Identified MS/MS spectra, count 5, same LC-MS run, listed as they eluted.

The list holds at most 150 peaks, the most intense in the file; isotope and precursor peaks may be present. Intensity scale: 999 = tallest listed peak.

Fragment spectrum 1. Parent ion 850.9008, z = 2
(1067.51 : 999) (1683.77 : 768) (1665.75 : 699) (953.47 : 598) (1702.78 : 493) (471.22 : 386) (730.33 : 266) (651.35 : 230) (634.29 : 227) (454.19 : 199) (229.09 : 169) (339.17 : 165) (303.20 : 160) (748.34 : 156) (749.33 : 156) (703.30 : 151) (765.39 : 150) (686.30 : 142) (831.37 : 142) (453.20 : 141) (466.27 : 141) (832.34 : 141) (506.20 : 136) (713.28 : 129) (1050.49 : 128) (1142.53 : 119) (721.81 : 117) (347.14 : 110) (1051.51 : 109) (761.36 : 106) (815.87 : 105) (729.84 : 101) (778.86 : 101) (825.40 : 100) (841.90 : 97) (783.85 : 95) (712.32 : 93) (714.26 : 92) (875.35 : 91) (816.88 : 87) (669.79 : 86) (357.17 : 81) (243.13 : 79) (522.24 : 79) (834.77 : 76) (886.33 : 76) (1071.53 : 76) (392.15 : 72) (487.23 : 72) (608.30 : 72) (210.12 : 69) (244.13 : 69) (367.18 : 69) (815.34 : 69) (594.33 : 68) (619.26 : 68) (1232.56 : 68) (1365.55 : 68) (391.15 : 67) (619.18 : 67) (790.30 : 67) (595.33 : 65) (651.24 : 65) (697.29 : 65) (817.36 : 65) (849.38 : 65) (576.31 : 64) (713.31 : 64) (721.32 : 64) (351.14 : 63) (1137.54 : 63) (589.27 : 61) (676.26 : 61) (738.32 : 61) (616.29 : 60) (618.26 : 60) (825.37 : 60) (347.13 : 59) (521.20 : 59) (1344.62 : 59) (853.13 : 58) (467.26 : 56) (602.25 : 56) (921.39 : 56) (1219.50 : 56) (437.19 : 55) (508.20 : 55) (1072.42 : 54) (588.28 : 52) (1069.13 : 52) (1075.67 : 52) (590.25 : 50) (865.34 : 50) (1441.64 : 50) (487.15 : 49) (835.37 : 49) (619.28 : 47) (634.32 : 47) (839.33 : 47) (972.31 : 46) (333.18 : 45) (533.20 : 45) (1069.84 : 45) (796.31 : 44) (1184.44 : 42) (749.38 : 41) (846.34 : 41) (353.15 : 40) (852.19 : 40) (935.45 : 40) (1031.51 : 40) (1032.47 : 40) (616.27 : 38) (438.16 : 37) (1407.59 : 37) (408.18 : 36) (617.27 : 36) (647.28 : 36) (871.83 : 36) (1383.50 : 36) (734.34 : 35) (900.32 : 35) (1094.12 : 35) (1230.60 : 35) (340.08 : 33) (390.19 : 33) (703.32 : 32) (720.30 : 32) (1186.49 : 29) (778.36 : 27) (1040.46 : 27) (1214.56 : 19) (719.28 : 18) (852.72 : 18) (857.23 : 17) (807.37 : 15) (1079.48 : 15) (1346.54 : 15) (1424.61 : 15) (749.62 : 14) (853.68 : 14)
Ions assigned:
243.13	b2
303.20	y3
339.17	b3-H2O
357.17	b3
453.20	b4-H2O
454.19	b4-NH3
466.27	y4
471.22	b4
506.20	NNYN internal
594.33	y5
616.27	b5-H2O
634.29	b5
634.32	y6-NH3
651.35	y6
721.32	y13-NH3(2+)
729.84	y13(2+)
730.33	b6-H2O
748.34	b6
765.39	y7
831.37	b7-H2O
832.34	b7-NH3
841.90	precursor-H2O(2+)
935.45	y9-H2O
953.47	y9
1050.49	y10-NH3
1067.51	y10
1230.60	y11
1344.62	y12
1441.64	y13-NH3
Likeliest peptide: EINNYNTSNGQYGVK, 0.99
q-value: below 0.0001

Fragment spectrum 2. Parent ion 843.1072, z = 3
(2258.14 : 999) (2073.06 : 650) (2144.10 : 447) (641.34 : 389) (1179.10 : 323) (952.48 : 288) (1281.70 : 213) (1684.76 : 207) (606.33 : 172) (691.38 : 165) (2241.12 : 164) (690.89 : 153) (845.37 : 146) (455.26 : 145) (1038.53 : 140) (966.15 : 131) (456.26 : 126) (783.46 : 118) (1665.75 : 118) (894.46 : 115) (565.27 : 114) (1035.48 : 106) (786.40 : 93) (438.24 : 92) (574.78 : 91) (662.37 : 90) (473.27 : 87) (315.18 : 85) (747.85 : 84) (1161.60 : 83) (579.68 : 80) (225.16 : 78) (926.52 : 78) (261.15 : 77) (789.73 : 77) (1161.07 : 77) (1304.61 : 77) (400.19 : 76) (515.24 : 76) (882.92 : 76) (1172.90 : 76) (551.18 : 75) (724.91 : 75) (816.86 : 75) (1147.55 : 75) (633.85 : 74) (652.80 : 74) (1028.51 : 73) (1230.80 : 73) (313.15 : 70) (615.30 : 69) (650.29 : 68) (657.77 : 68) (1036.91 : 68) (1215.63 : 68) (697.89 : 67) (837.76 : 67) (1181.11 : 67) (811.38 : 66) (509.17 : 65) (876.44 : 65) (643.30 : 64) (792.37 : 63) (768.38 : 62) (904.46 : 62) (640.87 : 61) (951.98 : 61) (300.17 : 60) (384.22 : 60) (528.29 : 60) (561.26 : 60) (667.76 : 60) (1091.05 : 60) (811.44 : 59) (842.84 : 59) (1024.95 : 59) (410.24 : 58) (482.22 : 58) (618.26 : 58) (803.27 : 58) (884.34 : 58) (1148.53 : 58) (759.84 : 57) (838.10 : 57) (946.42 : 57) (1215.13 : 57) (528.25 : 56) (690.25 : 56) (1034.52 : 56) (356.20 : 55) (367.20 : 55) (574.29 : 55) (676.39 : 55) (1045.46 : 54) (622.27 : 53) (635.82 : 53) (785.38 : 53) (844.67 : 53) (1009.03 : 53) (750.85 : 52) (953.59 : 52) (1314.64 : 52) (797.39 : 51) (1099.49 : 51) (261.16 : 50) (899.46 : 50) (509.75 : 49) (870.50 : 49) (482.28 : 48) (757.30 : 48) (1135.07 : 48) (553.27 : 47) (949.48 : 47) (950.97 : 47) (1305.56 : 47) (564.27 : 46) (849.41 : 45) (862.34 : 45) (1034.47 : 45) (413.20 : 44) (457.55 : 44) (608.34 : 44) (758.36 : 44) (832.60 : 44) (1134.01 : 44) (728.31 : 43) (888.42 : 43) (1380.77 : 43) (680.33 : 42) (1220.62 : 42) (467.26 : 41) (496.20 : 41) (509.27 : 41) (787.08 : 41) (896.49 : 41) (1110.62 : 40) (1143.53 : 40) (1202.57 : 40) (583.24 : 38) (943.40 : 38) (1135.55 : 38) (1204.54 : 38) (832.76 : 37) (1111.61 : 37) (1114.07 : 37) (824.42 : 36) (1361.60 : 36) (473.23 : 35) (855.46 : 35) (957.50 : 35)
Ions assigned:
315.18	ASR internal
367.20	b4-NH3
384.22	b4
438.24	b5-NH3
455.26	b5
473.23	y9-H2O(2+)
482.22	y9(2+)
565.27	y11-H2O(2+)
574.29	y11(2+)
608.34	b7-NH3
615.30	y12-NH3(2+)
641.34	b13(2+)
690.89	b14(2+)
792.37	y7
811.44	b9
849.41	y8
894.46	y17(2+)
946.42	y9-NH3
951.98	y18(2+)
1028.51	y20-NH3(2+)
1034.47	y10
1147.55	y11
1179.10	y23(2+)
1281.70	b13
1380.77	b14
2073.06	y20
2144.10	y21
2241.12	y22-NH3
2258.14	y22
Likeliest peptide: VAVNAGIDASRLNVIANGEDTSVNK, 0.90
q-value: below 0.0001

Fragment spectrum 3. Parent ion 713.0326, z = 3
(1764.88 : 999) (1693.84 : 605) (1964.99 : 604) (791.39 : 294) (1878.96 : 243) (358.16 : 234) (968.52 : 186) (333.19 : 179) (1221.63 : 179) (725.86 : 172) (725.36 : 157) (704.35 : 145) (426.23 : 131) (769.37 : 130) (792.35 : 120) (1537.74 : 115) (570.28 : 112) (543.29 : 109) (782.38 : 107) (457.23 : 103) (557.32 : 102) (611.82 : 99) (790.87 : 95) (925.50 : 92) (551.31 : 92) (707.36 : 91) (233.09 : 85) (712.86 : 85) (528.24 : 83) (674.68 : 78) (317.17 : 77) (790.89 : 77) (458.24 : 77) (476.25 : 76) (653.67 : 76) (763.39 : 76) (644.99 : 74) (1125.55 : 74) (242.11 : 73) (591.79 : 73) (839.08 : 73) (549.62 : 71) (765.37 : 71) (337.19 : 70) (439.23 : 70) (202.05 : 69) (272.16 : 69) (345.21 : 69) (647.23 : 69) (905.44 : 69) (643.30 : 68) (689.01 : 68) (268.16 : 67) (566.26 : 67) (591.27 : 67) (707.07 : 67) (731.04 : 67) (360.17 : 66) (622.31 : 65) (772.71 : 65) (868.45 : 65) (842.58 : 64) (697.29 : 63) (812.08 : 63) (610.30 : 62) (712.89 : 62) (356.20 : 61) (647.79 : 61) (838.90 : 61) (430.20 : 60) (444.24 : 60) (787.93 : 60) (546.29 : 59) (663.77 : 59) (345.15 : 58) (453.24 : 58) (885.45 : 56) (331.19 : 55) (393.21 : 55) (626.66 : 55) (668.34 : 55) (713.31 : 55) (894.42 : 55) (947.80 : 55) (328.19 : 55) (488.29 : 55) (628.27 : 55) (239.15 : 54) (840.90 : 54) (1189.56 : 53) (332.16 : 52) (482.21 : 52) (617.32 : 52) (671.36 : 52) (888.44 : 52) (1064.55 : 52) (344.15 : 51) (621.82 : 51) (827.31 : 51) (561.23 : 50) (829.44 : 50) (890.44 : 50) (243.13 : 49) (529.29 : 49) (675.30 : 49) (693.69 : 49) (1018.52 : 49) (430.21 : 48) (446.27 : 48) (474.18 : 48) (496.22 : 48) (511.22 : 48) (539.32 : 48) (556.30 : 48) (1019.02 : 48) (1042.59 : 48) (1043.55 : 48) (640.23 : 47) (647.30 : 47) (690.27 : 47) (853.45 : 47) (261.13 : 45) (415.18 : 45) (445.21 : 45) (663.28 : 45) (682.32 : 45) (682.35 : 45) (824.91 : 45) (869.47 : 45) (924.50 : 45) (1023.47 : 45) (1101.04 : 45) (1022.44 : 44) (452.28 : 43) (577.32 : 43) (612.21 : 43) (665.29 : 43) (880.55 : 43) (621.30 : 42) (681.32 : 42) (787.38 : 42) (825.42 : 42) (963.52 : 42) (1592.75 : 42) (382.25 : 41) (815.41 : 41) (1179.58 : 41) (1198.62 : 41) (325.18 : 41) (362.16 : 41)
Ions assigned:
242.11	b3-H2O
333.19	y2
426.23	b5-H2O
430.21	y3-H2O
444.24	b5
476.25	PSYK internal
539.32	b6-H2O
668.34	y11(2+)
707.36	precursor-NH3(3+)
725.36	y12(2+)
725.86	y12(2+) isotope
782.38	y13-NH3(2+)
790.87	y13(2+)
838.90	y14-NH3(2+)
894.42	b17-NH3(2+)
1018.52	y18(2+)
1019.02	y18(2+) isotope
1221.63	y10
1693.84	y14
1764.88	y15
1964.99	y17
Likeliest peptide: TASLAIMNNPSYKLNADWK, 0.90
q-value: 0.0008

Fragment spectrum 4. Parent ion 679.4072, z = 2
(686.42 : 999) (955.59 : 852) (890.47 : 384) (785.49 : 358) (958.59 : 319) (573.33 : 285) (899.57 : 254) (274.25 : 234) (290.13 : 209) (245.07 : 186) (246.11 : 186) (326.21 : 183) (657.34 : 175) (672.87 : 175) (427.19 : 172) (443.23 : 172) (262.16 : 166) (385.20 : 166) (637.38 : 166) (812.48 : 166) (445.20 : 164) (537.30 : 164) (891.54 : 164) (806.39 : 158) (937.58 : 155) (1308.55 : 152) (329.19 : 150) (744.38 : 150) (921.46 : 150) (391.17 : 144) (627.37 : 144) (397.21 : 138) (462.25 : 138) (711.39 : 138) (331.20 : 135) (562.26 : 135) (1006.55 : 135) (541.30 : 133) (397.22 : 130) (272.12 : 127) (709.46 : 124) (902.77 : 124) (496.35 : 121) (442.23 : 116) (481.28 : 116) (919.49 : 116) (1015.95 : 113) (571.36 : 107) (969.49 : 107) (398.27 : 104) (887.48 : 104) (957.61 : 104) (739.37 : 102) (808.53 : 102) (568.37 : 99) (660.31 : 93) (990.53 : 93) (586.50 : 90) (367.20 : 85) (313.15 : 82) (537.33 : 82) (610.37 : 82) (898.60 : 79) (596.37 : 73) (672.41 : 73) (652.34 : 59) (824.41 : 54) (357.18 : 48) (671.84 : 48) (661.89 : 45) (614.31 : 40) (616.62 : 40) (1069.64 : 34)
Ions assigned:
272.12	b3-H2O
290.13	b3
385.20	b4-H2O
442.23	b5-H2O
573.33	b6
627.37	y12-NH3(2+)
672.41	b7
686.42	y6
785.49	b8
955.59	y9
Likeliest peptide: STTLGIVLNVVNK, 0.90
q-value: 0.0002

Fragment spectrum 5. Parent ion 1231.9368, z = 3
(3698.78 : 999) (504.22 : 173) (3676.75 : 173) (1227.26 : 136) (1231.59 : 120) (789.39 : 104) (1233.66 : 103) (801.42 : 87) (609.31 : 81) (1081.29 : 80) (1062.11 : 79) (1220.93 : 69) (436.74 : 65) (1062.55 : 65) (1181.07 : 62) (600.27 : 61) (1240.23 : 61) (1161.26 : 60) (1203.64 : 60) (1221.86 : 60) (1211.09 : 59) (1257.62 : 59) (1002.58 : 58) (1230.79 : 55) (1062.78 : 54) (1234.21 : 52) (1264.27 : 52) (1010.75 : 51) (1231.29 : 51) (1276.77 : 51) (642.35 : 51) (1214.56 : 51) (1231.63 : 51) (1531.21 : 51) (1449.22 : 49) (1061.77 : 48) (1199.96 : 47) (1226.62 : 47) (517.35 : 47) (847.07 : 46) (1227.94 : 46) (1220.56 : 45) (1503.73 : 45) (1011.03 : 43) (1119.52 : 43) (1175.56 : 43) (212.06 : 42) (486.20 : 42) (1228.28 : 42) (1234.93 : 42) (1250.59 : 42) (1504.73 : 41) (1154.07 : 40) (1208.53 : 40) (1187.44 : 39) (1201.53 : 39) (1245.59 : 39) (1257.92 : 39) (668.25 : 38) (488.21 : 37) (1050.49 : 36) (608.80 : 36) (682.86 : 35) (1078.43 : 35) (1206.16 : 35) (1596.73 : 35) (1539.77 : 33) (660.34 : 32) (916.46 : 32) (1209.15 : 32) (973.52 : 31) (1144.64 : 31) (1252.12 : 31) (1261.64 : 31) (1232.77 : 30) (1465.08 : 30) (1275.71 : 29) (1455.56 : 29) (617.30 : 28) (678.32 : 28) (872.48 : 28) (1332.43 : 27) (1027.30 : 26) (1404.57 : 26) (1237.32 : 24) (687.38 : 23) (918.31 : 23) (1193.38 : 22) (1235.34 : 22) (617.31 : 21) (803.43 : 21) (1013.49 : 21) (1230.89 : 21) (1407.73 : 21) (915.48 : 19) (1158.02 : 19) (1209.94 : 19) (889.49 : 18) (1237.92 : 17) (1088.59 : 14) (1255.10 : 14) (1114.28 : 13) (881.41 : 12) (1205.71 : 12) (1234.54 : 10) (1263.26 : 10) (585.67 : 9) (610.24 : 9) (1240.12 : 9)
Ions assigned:
212.06	b2-NH3
436.74	y7(2+)
486.20	b4-H2O
504.22	b4
517.35	y4
600.27	b5-NH3
608.80	y10(2+)
617.30	b5
789.39	y13(2+)
801.42	b7
872.48	y7
915.48	b8
973.52	y8
1013.49	b9-NH3
1252.12	y21-NH3(2+)
1503.73	y26(2+)
Likeliest peptide: NNQFIALNDGSTINNIQC(cam)VVDFENTPEETLKR, 0.90
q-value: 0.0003

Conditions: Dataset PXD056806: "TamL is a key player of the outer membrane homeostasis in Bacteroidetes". Biological source: Flavobacterium johnsoniae. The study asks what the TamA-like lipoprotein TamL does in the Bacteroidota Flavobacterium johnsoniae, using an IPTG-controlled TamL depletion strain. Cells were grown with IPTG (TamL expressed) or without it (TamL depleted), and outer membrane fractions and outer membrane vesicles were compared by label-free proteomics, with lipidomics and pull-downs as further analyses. Recorded for this sample: medium: CYE medium. The proteins were cleaved with trypsin. Spectrometer: timsTOF Pro.